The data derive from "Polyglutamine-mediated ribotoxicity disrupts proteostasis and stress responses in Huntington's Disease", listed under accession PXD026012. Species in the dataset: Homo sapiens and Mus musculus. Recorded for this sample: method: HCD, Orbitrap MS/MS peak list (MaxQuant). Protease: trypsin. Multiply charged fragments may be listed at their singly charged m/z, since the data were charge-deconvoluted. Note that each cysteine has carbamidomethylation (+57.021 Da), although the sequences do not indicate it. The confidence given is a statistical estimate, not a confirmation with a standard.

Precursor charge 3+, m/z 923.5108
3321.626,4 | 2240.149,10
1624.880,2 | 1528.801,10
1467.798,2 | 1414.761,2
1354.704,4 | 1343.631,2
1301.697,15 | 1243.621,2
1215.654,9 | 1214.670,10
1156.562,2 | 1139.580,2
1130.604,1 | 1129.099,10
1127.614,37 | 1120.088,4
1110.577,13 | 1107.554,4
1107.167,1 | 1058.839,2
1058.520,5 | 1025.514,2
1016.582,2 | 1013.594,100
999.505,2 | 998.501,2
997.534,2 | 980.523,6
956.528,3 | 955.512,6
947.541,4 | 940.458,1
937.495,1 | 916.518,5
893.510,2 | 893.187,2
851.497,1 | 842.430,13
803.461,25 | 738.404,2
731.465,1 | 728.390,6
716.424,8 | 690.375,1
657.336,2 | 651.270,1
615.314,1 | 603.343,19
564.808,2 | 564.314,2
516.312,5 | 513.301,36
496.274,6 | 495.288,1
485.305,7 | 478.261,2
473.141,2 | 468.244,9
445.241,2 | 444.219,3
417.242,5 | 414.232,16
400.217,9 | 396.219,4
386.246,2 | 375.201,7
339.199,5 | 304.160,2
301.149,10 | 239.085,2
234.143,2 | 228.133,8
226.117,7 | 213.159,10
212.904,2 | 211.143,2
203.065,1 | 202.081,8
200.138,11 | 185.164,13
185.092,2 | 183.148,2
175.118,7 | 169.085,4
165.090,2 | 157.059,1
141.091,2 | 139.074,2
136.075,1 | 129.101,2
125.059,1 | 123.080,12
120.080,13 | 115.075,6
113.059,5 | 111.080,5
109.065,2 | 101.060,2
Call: IVSNVPQLEFLNLSSNPLSLSVLER
Estimated confidence: almost certain
Alternatives: n/a
Molecular formula: C124H206N32O39; Monoisotopic mass: 2767.5120 Da; Intensity explained: 70%; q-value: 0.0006; Protein: Tubulin-specific chaperone cofactor E-like protein (Tbcel, Q8C5W3); Location: 95-119; Protein's organism: Mus musculus; Precursor neutral mass: 2767.511 Da; Order not fixed by the main ion series: I1-V2, S3-N4, P6-Q7, L11-L13, P17-L18
Peaks accounted for:
175.118	y1
304.160	y2
417.242	y3
516.312	y4
603.343	y5
716.424	y6
803.461	y7
1013.594	y9
564.314	y10^2
1214.670	y11
1301.697	y12
213.159	b2
414.232	b4
513.301	b5
738.404	b7
851.497	b8
980.523	b9
1127.614	b10
1467.798	b13
400.217	y3-17
1120.088	y20-17^2
396.219	b4-18
495.288	b5-18
496.274	b5-17
1110.577	b10-17
185.164	a2
485.305	a5
183.148	internal PL-28
200.138	internal LN-28
202.081	internal SN
211.143	internal PL
226.117	internal PQ
228.133	internal LN
301.149	internal VSN
339.199	internal PQL
375.201	internal FLN
468.244	internal PQLE
615.314	internal PQLEF
728.390	internal PQLEFL
120.080	immonium F